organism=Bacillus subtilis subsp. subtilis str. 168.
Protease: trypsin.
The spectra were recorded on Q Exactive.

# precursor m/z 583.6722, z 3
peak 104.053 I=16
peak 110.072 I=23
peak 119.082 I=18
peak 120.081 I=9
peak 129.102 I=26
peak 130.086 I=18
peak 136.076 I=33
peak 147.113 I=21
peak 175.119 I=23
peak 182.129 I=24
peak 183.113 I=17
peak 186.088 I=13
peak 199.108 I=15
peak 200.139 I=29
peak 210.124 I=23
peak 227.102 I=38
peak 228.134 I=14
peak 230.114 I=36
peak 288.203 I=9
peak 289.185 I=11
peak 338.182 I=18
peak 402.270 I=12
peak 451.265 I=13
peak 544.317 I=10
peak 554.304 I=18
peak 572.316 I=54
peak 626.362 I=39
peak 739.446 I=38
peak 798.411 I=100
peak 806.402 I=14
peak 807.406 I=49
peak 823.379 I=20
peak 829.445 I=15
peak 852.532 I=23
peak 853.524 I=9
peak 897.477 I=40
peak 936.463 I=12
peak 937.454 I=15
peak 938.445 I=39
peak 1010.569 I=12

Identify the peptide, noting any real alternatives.
RLAGSSPEVLISHIAAK, probability 99%

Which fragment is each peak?
y1 = 147.113, y3 = 289.185, y4 = 402.270, y6 = 626.362, y7 = 739.446, y8 = 852.532, b6 = 572.316, b8 = 798.411, b9 = 897.477, b10 = 1010.569, y1-H2O = 129.102, y1-NH3 = 130.086, y2-H2O = 200.139, b6-H2O = 554.304, a6 = 544.317, internal-PE-CO = 199.108, internal-PE = 227.102, internal-ISH = 338.182, internal-LISH = 451.265, imm H = 110.072

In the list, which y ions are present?
y1, y3, y4, y6, y7 and y8.